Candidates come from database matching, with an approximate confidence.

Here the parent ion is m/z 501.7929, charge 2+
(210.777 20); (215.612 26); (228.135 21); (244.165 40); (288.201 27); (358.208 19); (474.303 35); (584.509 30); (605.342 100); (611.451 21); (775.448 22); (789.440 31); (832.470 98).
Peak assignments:
228.135,b3
358.208,y2-17
474.303,y3
605.342,y4
775.448,y6
832.470,y7
Potential peptides: {"GLGGIMVK[+72.0211]R": "moderate"}
Neutral mass: 1001.571 Da

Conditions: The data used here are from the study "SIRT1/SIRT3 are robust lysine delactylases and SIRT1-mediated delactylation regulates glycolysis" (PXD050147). Species of origin: Homo sapiens. Sample conditions: strain: HepG2; material: cells; health: hepatoblastoma; genotype: SIRT1 knockout; extract: lysine lactylation peptide enrichment (pan anti-Kla). enzyme=trypsin. Fragmentation was carried out by HCD, with Q Exactive HF as the instrument.